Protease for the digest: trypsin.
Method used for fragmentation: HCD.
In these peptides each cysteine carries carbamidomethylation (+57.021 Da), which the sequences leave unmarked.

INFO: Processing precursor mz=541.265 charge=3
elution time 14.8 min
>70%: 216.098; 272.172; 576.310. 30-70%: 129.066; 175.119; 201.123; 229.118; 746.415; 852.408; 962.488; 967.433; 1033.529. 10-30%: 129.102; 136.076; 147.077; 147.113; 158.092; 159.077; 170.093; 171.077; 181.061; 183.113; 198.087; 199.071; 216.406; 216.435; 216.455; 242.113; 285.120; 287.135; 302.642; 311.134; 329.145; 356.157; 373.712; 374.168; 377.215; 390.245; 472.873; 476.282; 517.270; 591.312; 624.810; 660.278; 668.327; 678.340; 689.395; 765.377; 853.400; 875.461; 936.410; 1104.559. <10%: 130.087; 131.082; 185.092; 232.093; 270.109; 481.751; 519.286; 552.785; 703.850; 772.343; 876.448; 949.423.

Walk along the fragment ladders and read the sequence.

A neutral mass of 1620.773 Da follows from the precursor at m/z 541.265 with charge 3+.

y series from the C-terminal end, starting value H2O + H+ (19.018):
y1 175.119: +156.101 = R
y3 390.245: +215.126 = a mass that would fit K + S
y4 519.286: +129.041 = E
y5 576.310: +57.024 = G
y6 689.395: +113.085 = L/I
y7 746.415: +57.020 = G
y8 875.461: +129.046 = E
y9 962.488: +87.027 = S
y10 1033.529: +71.041 = A
y11 1104.559: +71.030 = A
Gap from the last y ion to MH+: 517.22 = unidentified residues

We read the b series from the N-terminus, starting from a proton (1.007):
b2 216.098: +215.091 = a mass that would fit N + T, or Q + S
b3 287.135: +71.037 = A
b4 374.168: +87.033 = S

Between the cleavages of b 374.168 and y 1104.559, by the precursor mass: 144.06 = a mass that would fit G + S

Reading, N- to C-terminus: [215.091 Da]AS[144.06 Da]AASEGLGE[215.126 Da]R (unresolved stretches are given as masses). L stands for leucine or isoleucine, which have the same mass.

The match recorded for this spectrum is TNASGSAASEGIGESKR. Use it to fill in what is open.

TN weighs 215.091, for the gap of 215.091.
GS weighs 144.053, for the gap of 144.06.
SK weighs 215.127, for the gap of 215.126.
Total: 1620.770 Da calculated, 1620.773 Da from the precursor.

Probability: 0.99
Explained peaks: int(AS-CO) at 131.08 | y1-NH3 at 158.09 | int(AS) at 159.08 | y1 at 175.12 | b2-H2O at 198.09 | b2-NH3 at 199.07 | b2 at 216.10 | int(SGS) at 232.09 | b3-NH3 at 270.11 | b3 at 287.14 | b4-H2O at 356.16 | y7^2 at 373.71 | b4 at 374.17 | y3 at 390.25 | y9^2 at 481.75 | y10^2 at 517.27 | y4 at 519.29 | y11^2 at 552.79 | y5 at 576.31 | y13^2 at 624.81 | y14^2 at 668.33 | y6 at 689.40 | y15^2 at 703.85 | y7 at 746.42 | y8 at 875.46 | y9 at 962.49 | y10 at 1033.53 | y11 at 1104.56